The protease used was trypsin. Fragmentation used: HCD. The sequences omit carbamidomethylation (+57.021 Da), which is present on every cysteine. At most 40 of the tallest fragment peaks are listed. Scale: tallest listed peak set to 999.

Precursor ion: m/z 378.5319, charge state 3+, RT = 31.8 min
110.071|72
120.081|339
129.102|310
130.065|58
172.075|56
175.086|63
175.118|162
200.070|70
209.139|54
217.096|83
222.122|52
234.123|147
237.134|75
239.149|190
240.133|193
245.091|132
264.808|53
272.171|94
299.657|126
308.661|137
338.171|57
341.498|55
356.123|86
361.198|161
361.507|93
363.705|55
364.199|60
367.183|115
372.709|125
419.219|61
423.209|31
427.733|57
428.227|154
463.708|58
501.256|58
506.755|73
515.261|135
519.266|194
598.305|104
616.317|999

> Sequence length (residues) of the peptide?
It contains 9 residues.

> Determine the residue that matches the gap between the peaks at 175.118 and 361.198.
It works out to 186.080, which fits tryptophan (W) (residue mass 186.079).

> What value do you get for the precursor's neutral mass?
1132.574 Da = 3 × (m/z − 1.00728).

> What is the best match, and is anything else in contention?
* NFQKPGTWR [near certain]

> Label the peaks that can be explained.
ion	m/z
y5+	616.317
immonium F	120.081
y4+	519.266
y1+	175.118
y2+	361.198
y7-NH3++	428.227
a2+	234.123
y5++	308.661
b2-NH3+	245.091
y6++	372.709
y6-NH3++	364.199
y4-H2O+	501.256
y7-H2O++	427.733
y6-H2O++	363.705

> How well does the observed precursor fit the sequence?
With a calculated m/z of 378.5332, the error comes to -3.4 ppm.